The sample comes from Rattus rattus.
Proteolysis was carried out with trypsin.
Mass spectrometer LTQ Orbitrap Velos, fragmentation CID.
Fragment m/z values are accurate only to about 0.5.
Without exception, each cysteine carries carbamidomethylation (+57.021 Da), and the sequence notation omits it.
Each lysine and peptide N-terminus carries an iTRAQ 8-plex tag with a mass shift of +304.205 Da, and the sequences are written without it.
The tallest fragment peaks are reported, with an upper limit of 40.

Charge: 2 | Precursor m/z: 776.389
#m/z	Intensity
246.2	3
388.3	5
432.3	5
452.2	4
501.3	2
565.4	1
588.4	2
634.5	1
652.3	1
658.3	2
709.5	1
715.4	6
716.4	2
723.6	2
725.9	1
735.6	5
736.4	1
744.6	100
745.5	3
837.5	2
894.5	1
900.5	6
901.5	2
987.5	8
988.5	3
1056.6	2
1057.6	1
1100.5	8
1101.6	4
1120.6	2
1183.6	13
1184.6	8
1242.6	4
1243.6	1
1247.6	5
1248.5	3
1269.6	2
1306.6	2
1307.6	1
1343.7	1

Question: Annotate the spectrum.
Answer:
| m/z | ion |
|---|---|
| 246.2 | y2 +AR |
| 432.3 | y4 +GE |
| 658.3 | y6 +PE |
| 715.4 | y7 +G |
| 900.5 | y9 +GQ |
| 987.5 | y10 +S |
| 1100.5 | y11 +L |
| 452.2 | b1 +M(ox) |
| 837.5 | b5 |
| 894.5 | b6 +G |
| 1120.6 | b8 +PE |
| 1306.6 | b10 +GE |
| 716.4 | y7 isotope |
| 901.5 | y9 isotope |
| 988.5 | y10 isotope |
| 1101.6 | y11 isotope |
| 1307.6 | b10 isotope |

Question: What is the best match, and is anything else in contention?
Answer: M(ox)LSGQGPEGEAR
Confidence in the match: very strong
Other possibilities: none in contention

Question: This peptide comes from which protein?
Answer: Chromatin assembly factor 1 subunit B (Chaf1b, F7F971, Rattus norvegicus), residues 212 to 223.